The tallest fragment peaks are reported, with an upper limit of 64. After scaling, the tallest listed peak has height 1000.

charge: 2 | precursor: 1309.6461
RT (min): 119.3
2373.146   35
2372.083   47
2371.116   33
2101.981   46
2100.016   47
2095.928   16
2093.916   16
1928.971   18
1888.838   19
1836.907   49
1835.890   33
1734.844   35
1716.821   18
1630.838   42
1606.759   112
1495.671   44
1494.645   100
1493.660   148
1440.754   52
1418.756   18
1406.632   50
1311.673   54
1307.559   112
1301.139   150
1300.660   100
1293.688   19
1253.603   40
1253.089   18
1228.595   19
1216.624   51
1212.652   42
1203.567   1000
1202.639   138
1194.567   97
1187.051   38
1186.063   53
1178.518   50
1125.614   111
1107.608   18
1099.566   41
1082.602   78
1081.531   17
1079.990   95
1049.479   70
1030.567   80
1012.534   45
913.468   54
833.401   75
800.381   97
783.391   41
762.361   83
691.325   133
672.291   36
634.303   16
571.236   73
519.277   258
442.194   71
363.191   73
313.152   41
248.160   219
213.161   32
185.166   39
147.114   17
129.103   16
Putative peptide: LVPSQEETKLSVEESEAAGDGVDTK [near certain]
Share of listed intensity explained: 73%
Bonds covered: 18 of 24
From protein: Nuclear autoantigenic sperm protein (NASP, P49321)
Measured neutral mass: 2617.278 Da
Stretches of unproven order: P3-E7, S15-E16, G21-V22
Explained peaks:
1203.567 → y23^2+
519.277 → y5
248.160 → y2
1301.139 → p-NH3^2+
1493.660 → y15
691.325 → y7
1606.759 → y16
1307.559 → y13
1125.614 → b10
1194.567 → y23-H2O^2+
762.361 → y8
833.401 → y9
363.191 → y3
571.236 → internal-PSQEE
442.194 → internal-PSQE
1049.479 → y11
1186.063 → b23^2+
1440.754 → b13
1178.518 → y12
1406.632 → y14
1836.907 → y18 isotope
2100.016 → b20
1012.534 → b9
1212.652 → b11
783.391 → b7
313.152 → internal-PSQ
185.166 → a2
1734.844 → y17
1835.890 → y18
2371.116 → b23
213.161 → b2
1293.688 → b12-H2O
1716.821 → y17-H2O
1107.608 → b10-H2O
1253.089 → y24^2+
147.114 → y1
129.103 → y1-H2O
634.303 → y6

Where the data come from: Sample: Homo sapiens. HLA class I peptidomes were profiled by immunoprecipitation and LC-MS/MS across several cancer cell lines and primary fibroblasts to examine how protein abundance and turnover shape antigen presentation. Peptides from multiple allelic binding specificities were identified, and binding motifs were determined. The sample: strain: HCC1937; material: cells; extract: HLA class I bound peptides (immunoprecipitation); method: Q Exactive. The spectra were recorded with HCD fragmentation.